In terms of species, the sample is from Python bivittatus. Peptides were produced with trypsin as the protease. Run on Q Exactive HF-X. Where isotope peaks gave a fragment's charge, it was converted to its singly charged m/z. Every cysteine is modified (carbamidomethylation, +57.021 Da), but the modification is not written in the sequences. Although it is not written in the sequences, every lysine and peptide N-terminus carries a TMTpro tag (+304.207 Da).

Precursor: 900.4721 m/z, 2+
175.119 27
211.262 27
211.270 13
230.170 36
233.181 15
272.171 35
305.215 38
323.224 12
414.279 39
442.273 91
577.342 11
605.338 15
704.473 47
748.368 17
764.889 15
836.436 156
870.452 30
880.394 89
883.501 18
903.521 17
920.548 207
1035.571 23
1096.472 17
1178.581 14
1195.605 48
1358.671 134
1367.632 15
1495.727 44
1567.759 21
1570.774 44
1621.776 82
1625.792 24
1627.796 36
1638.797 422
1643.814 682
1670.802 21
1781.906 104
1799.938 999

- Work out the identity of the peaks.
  {"y1 +R": 175.119, "y2 +P": 272.171, "y3 +K": 704.473, "y5 +SE": 920.548, "y6 +D": 1035.571, "y7 +C": 1195.605, "y8 +Y": 1358.671, "b1 +H": 442.273, "b2 +Y": 605.338, "b4 +CD": 880.394, "b6 +SE": 1096.472, "b7^2 +K": 764.889, "y5-17": 903.521, "y7-17": 1178.581, "a1": 414.279, "a2": 577.342, "prec": 1799.938, "cleaved tag": 305.215}

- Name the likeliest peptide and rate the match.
  1. HYCDSEKPR - secure, 99%

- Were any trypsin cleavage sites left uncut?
  No site was missed.